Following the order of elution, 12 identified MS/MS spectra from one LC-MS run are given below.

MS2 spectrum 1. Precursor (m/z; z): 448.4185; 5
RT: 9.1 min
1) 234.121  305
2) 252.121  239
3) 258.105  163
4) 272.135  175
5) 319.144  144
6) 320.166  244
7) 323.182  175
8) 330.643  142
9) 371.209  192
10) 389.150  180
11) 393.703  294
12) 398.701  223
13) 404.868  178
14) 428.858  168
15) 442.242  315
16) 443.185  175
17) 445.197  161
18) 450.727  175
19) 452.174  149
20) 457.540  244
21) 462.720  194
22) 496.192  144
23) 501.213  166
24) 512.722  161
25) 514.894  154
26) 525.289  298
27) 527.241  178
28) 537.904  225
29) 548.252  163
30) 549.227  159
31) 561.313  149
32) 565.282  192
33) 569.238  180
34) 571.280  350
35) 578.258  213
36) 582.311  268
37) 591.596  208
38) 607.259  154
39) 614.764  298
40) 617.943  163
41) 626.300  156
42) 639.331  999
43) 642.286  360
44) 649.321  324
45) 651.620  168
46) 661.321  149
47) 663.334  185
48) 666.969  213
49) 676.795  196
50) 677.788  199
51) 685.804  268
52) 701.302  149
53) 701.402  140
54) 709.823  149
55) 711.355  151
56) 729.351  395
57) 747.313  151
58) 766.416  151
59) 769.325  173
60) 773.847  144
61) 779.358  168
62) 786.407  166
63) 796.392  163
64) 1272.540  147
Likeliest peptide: ILAADAHGAHGTAHGESAEASHK 90%
Matched intensity: 14%
What each peak is: y3 (371.209); y4 (442.242); y5 (571.280); y14-NH3++ (701.302); y14++ (709.823); y7-H2O (711.355); y7 (729.351); y16++ (773.847)

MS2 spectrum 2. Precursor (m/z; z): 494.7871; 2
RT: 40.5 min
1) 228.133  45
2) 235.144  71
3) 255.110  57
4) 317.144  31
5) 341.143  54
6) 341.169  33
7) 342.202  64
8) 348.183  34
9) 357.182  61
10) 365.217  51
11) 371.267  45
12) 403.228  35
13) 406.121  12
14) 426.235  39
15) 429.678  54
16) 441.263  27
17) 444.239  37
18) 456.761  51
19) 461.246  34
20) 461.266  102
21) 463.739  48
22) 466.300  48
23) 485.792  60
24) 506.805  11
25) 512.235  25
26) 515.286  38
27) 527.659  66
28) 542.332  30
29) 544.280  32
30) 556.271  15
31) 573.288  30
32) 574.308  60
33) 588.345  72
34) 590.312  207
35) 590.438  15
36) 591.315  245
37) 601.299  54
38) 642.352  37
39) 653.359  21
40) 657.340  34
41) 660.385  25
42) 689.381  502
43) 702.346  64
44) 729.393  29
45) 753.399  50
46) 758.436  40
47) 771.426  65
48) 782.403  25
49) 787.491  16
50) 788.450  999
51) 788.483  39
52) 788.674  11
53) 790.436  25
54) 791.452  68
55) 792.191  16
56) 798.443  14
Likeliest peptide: SIVVELNSK 99%
Matched intensity: 51%
What each peak is: int LN (228.133); int VEL (342.202); y3 (348.183); y4-NH3 (444.239); y4 (461.266); y5-NH3 (573.288); y5 (590.312); y6 (689.381); y7-NH3 (771.426); y7 (788.450)

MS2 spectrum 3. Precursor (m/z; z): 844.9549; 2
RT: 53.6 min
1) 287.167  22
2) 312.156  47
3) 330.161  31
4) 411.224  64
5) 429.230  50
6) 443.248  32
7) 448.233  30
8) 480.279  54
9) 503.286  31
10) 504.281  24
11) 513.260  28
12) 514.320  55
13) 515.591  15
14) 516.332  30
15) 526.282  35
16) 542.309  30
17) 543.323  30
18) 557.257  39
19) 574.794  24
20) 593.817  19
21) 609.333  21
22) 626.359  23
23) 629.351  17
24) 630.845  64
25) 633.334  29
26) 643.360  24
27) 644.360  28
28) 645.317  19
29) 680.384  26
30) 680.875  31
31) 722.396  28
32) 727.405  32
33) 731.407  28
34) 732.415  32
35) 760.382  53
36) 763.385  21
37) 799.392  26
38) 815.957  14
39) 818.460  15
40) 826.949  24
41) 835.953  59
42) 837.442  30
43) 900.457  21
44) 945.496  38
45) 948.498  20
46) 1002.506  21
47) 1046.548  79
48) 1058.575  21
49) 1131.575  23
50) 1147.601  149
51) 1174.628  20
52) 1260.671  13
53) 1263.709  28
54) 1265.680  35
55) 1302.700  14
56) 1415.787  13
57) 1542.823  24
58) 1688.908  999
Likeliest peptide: VITDLTNNKGAWTQK 90%
Matched intensity: 57%
What each peak is: b4-H2O (411.224); b4 (429.230); int ITDL (443.248); b5 (542.309); y11++ (630.845); y5 (633.334); b6 (643.360); b14-NH3++ (763.385); y7 (818.460); p-H2O++ (835.953); y9 (1046.548); y10 (1147.601); y11 (1260.671); p (1688.908)

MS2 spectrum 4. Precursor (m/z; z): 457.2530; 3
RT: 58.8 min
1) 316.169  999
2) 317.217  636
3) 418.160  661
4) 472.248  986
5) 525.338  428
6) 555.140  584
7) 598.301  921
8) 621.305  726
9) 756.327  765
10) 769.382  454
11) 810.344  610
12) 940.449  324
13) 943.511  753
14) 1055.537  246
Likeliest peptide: ILAEHFNDLIGK 90%
Matched intensity: 30%
What each peak is: y3 (317.217); y8++ (472.248); b8 (940.449); y8 (943.511)

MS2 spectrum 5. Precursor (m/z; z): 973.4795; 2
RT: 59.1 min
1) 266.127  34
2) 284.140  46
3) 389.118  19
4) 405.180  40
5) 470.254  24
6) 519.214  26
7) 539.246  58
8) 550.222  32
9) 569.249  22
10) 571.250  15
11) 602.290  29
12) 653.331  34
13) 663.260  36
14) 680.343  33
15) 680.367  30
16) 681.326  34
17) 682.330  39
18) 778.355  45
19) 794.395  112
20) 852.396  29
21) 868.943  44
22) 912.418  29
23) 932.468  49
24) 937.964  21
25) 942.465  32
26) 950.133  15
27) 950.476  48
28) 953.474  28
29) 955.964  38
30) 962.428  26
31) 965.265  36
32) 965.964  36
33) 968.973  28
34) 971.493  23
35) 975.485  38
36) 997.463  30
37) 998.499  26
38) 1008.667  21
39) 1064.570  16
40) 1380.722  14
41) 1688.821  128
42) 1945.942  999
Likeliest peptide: AGEFYIDSLGVNPNHQGK 90%
Matched intensity: 62%
What each peak is: b4 (405.180); b5-H2O (550.222); a6 (653.331); y6 (680.343); b6 (681.326); b7-H2O (778.355); y7 (794.395); y17++ (937.964); y9 (950.476); y15 (1688.821); p (1945.942)

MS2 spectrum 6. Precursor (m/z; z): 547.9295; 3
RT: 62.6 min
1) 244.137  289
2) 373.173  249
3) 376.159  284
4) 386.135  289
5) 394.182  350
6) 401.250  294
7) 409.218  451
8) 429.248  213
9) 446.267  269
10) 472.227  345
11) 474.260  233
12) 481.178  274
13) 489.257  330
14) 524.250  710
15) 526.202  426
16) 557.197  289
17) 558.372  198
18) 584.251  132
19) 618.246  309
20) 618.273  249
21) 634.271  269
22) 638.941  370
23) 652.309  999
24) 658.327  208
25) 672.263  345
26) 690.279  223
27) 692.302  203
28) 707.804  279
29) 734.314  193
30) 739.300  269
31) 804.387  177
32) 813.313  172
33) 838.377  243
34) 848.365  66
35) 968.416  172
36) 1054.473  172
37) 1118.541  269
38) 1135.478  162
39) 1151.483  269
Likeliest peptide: VLGGFNSEWQDFSR 90%
Matched intensity: 34%
What each peak is: y2-H2O (244.137); y3 (409.218); y4 (524.250); y5 (652.309); b7-NH3 (658.327); b8 (804.387); y6 (838.377); y8 (1054.473); b10 (1118.541); y9-NH3 (1151.483)

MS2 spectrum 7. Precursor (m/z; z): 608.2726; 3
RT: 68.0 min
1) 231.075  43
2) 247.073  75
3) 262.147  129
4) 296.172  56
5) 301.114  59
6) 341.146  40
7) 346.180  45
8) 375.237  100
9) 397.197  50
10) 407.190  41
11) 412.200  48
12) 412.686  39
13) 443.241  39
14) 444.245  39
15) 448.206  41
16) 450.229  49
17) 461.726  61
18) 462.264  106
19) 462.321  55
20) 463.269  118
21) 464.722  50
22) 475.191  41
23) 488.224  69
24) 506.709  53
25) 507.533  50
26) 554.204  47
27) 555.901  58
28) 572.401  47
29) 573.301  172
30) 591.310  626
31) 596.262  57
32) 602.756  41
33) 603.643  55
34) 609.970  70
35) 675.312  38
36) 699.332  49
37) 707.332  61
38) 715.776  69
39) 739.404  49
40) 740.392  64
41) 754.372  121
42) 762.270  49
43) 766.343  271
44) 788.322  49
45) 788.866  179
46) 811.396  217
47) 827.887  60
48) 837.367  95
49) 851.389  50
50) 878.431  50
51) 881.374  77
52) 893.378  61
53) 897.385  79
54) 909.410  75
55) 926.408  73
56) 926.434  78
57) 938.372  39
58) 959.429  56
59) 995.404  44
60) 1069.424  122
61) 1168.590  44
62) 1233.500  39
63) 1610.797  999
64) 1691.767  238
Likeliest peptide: MDYKDLMDGYESISR 99%
Matched intensity: 49%
What each peak is: b2 (247.073); y2 (262.147); y3 (375.237); y7-H2O++ (397.197); int DYK (407.190); y4 (462.264); b8++ (506.709); y5-H2O (573.301); y5 (591.310); y12++ (707.332); b12-H2O++ (715.776); y6 (754.372); b6 (766.343); y13++ (788.866); y7 (811.396); y14-H2O++ (837.367); b7 (897.385); y8-NH3 (909.410); y8 (926.434); b8-NH3 (995.404); b9 (1069.424); y14 (1691.767)

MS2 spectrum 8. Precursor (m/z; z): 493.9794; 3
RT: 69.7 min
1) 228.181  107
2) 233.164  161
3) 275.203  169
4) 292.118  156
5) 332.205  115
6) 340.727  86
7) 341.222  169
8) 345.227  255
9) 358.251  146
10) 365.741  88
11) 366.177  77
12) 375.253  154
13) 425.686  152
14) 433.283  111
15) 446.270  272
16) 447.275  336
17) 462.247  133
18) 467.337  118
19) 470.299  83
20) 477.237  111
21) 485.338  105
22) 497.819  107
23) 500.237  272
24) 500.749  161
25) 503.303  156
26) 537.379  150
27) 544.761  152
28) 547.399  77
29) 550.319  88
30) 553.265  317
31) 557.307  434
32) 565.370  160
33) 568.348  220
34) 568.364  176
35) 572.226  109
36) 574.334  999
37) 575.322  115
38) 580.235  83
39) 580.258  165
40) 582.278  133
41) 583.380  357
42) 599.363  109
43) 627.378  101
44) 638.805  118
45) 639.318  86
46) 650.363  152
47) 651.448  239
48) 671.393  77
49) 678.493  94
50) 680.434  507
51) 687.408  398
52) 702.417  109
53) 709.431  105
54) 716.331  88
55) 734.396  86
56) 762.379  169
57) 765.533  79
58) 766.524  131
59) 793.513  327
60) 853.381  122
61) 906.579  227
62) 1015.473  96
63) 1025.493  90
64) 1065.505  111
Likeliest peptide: LLKLDPIIQTGIR 99%
Matched intensity: 38%
What each peak is: b6-NH3++ (332.205); b6++ (340.727); y3 (345.227); y4 (446.270); int LKLD (470.299); y5-NH3 (557.307); b5-H2O (565.370); b10++ (568.364); y5 (574.334); b5 (583.380); y11++ (627.378); b6 (680.434); y6 (687.408); b7 (793.513)

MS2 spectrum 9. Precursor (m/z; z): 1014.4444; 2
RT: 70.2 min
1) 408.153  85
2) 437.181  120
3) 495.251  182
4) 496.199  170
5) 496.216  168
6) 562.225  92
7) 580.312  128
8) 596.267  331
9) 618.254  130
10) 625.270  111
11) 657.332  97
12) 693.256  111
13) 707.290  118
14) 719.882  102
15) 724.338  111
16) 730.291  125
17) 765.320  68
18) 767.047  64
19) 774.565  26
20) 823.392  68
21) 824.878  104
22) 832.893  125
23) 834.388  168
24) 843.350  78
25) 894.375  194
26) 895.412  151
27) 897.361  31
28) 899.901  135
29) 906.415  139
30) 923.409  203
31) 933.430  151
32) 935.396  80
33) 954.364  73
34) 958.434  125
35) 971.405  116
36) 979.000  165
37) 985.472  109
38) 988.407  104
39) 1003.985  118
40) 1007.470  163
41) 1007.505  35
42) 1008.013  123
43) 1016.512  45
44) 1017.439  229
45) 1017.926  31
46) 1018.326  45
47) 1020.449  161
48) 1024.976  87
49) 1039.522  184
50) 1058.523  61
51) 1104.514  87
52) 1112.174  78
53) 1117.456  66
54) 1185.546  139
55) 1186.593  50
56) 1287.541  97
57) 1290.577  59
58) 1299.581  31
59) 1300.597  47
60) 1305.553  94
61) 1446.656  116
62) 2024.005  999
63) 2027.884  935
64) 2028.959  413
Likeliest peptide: MSFESFNQYAVQEYER 90%
Matched intensity: 24%
What each peak is: y4 (596.267); y5-NH3 (707.290); y5 (724.338); y6 (823.392); b7 (843.350); b8-NH3 (954.364); b8 (971.405); y9 (1185.546); b11-NH3 (1287.541); y10 (1299.581); y11 (1446.656); p (2027.884)

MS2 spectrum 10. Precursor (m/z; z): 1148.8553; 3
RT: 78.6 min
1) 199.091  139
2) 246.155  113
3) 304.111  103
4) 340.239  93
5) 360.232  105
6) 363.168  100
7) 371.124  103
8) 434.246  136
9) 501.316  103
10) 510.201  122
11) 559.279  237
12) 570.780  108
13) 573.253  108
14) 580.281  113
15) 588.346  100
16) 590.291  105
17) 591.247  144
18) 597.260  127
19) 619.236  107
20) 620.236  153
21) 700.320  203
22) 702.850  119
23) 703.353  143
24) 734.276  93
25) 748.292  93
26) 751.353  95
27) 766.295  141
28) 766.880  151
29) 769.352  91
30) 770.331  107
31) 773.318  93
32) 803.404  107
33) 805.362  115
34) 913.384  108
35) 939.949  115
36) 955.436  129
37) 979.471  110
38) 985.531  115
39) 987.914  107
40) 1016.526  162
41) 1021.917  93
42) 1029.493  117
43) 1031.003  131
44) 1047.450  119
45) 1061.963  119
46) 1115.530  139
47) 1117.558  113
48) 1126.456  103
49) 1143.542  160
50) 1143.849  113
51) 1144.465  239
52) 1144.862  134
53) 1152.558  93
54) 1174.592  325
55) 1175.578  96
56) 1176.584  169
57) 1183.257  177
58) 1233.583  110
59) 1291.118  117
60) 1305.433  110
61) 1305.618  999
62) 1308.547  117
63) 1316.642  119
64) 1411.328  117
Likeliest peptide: SDTEWFTNYATAYQYAGAVMGTNANESAAIAR 90%
Matched intensity: 41%
What each peak is: y2 (246.155); b3 (304.111); int FTN (363.168); y5 (501.316); y11++ (559.279); y6 (588.346); b5 (619.236); y14++ (702.850); y14++ isotope (703.353); b6-H2O (748.292); b6 (766.295); y16++ (766.880); y10 (1016.526); y20++ (1029.493); y22++ (1115.530); y11 (1117.558); b9-H2O (1126.456); b9 (1144.465); y12 (1174.592); y13 (1305.618)

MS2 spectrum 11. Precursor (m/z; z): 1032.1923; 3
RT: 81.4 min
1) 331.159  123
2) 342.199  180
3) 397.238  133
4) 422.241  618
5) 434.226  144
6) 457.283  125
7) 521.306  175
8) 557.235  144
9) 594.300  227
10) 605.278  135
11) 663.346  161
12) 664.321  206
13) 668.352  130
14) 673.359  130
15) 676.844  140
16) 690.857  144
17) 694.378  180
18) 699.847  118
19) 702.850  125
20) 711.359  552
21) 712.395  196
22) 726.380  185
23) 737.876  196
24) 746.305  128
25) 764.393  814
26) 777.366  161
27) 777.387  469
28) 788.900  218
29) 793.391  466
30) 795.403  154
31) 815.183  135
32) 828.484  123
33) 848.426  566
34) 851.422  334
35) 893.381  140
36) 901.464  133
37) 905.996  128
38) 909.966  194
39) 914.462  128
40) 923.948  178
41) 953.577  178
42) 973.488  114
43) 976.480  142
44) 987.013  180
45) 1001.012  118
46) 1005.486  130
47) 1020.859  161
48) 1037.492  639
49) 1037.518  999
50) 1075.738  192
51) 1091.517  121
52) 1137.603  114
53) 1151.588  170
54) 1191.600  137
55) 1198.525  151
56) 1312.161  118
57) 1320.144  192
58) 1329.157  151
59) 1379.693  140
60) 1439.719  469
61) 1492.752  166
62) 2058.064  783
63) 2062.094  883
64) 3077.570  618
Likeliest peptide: VIEMEVLHSVSQSYLTQLWSNEVFQK 90%
Matched intensity: 38%
What each peak is: b3 (342.199); y3 (422.241); y4 (521.306); b12++ (676.844); b13-H2O++ (711.359); y12-H2O++ (737.876); y6 (764.393); b14-NH3++ (793.391); y7 (851.422); y8 (1037.518); b10 (1137.603); y11 (1379.693); b13 (1439.719); y12 (1492.752); b18 (2058.064)

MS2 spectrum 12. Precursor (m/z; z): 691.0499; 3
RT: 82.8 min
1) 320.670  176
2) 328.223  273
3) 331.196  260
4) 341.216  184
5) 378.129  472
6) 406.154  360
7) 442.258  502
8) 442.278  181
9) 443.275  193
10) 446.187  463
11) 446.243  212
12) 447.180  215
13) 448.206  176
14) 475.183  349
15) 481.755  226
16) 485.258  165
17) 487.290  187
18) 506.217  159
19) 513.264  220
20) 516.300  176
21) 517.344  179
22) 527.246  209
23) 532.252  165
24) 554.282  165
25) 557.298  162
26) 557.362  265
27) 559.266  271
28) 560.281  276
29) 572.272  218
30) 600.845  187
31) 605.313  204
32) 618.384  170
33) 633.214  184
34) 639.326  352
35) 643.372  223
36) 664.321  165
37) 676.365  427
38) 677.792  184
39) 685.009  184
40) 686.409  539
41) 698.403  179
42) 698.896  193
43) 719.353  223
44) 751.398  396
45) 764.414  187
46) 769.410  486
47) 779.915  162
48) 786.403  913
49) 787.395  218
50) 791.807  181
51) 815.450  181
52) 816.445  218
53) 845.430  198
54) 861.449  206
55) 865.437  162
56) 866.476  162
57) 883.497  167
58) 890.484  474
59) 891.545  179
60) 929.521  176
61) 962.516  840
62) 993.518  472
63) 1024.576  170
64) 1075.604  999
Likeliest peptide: NIITSEQPILFEELLSPK 99%
Matched intensity: 37%
What each peak is: int IIT (328.223); y3 (331.196); b3 (341.216); b4 (442.258); int TSEQ (446.187); y8++ (481.755); int EELL (485.258); y5 (557.362); y11++ (643.372); y6 (686.409); y12-H2O++ (698.403); y12-NH3++ (698.896); b7 (786.403); y7 (815.450); b8-H2O (865.437); y8 (962.516); y9 (1075.604)

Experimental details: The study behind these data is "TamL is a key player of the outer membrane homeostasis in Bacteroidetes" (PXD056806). The specimen is from Flavobacterium johnsoniae. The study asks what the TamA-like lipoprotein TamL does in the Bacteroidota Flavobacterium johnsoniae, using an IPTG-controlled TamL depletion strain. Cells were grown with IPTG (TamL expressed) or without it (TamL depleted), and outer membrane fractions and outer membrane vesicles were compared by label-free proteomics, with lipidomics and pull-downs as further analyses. Recorded for this sample: medium: CYE medium. The sample was digested using trypsin. Acquisition instrument: timsTOF Pro.